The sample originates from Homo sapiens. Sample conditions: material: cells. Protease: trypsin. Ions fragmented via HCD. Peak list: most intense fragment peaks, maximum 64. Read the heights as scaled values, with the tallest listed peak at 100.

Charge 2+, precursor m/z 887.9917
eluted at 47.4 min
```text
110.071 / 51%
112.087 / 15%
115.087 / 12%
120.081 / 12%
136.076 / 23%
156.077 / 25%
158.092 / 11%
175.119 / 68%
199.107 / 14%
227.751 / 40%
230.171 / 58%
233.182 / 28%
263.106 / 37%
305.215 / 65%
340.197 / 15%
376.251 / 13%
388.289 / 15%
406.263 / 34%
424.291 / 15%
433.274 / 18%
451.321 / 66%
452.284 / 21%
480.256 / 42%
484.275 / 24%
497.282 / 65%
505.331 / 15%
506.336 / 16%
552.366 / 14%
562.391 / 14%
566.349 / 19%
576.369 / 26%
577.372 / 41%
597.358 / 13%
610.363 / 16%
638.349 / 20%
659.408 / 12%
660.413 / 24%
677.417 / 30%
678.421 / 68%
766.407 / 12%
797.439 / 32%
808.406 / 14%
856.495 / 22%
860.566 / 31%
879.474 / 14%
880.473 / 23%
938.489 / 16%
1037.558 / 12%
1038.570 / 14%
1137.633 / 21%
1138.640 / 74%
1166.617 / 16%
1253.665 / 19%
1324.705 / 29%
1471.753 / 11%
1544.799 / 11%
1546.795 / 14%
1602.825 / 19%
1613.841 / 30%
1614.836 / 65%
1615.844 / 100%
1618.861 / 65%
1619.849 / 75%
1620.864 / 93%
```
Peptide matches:
1. (+304.21)-FADQTAVQLPPQR - 99%
Mods: a TMTpro tag on the N-terminus
Chemical formula: C73[13C]7H128N20[15N]2O23
Precursor error: -0.5 ppm
Share of listed intensity explained: 23%
Neutral mass: 1773.969 Da
Order not shown by the fragments: A2-D3, T5-A6, P10-Q12
What each peak is: y1 at 175.119, y4 at 497.282, y5 at 610.363, y10 at 1137.633, b1 at 452.284, b3 at 638.349, b4 at 766.407, b6 at 938.489, b7 at 1037.558, y1-NH3 at 158.092, y4-NH3 at 480.256, a1 at 424.291, p-NH3²⁺ at 879.474, immonium R-NH3 at 112.087, immonium F at 120.081, cleaved tag at 305.215, b7 M+1 at 1038.570